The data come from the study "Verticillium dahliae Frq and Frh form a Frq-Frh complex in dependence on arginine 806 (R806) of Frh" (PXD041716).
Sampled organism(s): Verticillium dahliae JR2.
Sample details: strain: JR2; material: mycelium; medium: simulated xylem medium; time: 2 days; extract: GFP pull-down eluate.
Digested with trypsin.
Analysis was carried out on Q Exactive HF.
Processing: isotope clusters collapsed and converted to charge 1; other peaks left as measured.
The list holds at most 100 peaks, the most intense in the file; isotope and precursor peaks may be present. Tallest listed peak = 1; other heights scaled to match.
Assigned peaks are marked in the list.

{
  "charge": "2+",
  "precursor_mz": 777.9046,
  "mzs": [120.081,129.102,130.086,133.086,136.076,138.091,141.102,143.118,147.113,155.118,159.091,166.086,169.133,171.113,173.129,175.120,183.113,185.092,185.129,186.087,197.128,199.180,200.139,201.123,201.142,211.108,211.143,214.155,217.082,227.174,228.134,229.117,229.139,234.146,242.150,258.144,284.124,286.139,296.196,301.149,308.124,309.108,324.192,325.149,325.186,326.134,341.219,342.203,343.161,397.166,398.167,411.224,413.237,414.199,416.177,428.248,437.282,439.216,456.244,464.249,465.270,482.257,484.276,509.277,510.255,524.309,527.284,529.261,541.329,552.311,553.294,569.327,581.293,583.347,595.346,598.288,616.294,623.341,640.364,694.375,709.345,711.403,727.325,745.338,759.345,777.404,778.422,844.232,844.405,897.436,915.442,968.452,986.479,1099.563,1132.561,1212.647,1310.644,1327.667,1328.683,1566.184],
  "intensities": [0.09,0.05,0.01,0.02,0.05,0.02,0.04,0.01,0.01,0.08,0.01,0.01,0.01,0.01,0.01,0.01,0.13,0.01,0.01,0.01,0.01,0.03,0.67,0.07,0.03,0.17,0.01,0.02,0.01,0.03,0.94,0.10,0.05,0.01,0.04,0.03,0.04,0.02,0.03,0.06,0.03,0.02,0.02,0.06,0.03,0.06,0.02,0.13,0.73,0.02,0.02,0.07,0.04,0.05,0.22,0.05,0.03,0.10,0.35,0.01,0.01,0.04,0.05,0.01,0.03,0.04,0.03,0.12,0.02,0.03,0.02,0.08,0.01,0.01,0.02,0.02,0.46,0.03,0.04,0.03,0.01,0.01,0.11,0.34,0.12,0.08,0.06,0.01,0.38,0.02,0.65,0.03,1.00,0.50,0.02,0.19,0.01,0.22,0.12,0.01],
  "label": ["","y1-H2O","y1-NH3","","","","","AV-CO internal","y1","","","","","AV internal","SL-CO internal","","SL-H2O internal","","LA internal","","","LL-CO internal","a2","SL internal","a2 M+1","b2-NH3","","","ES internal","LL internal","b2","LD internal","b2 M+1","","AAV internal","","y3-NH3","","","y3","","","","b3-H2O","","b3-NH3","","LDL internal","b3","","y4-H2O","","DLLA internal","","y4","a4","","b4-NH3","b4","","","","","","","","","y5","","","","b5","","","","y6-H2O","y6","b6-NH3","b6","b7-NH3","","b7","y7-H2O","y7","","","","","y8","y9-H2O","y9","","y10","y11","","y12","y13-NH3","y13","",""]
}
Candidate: NLDLLAAVESLDN[-17.0265]GK, probability 75%